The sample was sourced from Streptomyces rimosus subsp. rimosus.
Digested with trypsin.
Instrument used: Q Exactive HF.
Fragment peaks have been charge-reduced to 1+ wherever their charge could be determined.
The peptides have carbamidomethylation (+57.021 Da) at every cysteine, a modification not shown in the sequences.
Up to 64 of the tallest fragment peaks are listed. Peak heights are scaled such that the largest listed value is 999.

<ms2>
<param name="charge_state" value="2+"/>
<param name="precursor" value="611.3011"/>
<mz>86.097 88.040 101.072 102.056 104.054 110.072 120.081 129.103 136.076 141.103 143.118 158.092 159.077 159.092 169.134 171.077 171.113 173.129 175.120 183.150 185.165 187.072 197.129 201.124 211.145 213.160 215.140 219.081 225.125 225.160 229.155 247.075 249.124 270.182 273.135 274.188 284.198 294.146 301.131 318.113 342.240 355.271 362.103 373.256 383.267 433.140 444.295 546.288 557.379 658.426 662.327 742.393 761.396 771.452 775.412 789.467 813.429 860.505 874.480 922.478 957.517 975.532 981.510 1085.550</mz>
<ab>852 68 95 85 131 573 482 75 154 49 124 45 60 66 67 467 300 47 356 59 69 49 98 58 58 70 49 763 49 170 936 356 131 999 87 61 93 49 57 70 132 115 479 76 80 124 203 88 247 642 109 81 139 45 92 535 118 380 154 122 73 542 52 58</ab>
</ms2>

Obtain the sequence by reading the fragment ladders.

Since the precursor at m/z 611.3011 has charge 2+, its neutral mass is 1220.588 Da.

Start at 19.018 (water plus a proton) and follow the y series from the C-terminus:
y1 175.120: +156.102 = R
y2 274.188: +99.068 = V
y3 373.256: +99.068 = V
y4 444.295: +71.039 = A
y5 557.379: +113.084 = L/I
y6 658.426: +101.047 = T
y7 789.467: +131.041 = M
y8 860.505: +71.038 = A
y9 975.532: +115.027 = D
Going from the last y ion to the whole peptide (MH+): 246.06 = a gap that may be D + M (this step gives no order)

From the N-terminus, the b series, with one proton (1.007) as its origin:
b2 247.075: +246.068 = a gap that may be D + M (this step gives no order)
b3 362.103: +115.028 = D
b4 433.140: +71.037 = A

So far the sequence reads [gap 246.068]DAMTLAVVR, with masses in place of the unread parts. Leu and Ile weigh the same, so both are written L.

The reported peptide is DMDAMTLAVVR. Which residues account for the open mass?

246.068: DM, 246.067 by calculation
The peptide's calculated mass is 1220.589 Da.

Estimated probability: 99%
Peak labels: 86.097 (imm L/I), 88.040 (a1+), 104.054 (imm M), 143.118 (int. AV-CO), 158.092 (y1-NH3+), 159.077 (int. DA-CO), 171.113 (int. AV), 175.120 (y1+), 187.072 (int. DA), 197.129 (int. TL-H2O), 215.140 (int. TL), 219.081 (a2+), 247.075 (b2+), 270.182 (int. AVV), 274.188 (y2+), 284.198 (int. LAV), 318.113 (int. MDA), 362.103 (b3+), 373.256 (y3+), 383.267 (int. LAVV), 433.140 (b4+), 444.295 (y4+), 557.379 (y5+), 658.426 (y6+), 771.452 (y7-H2O+), 789.467 (y7+), 860.505 (y8+), 957.517 (y9-H2O+), 975.532 (y9+)